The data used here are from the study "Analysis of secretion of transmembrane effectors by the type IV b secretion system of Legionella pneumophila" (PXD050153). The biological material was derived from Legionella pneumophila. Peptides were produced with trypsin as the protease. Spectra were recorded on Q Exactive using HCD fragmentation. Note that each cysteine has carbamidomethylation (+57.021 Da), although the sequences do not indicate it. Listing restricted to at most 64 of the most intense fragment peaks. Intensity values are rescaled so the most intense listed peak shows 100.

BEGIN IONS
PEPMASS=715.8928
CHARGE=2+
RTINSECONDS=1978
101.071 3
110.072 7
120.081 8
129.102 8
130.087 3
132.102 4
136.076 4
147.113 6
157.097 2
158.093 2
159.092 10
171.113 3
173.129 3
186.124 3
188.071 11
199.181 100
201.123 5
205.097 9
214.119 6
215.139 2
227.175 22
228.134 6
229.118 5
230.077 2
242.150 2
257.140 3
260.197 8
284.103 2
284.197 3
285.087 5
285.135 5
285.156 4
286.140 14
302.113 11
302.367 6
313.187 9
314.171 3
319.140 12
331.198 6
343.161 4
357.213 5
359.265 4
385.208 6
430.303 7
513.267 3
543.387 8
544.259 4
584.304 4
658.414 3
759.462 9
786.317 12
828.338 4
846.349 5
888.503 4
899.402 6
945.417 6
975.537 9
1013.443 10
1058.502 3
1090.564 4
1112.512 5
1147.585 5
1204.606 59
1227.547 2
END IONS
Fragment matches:
y1: 147.113
y2: 260.197
y3: 359.265
y4: 430.303
y5: 543.387
y6: 658.414
y7: 759.462
y8: 888.503
y9: 975.537
y10: 1090.564
y11: 1147.585
y12: 1204.606
b2: 227.175
b3: 284.197
y1-H2O: 129.102
y1-NH3: 130.087
a2: 199.181
internal IG: 171.113
internal DL-CO: 201.123
internal IGG: 228.134
internal DL: 229.118
internal GGD: 230.077
internal IGGD: 343.161
Candidates, best first:
  LIGGDSETDLAVLK - firm
Modifications: none
Intensity explained: 55%
Cleavages seen: 12 of 13
Residues whose order the peaks leave open: none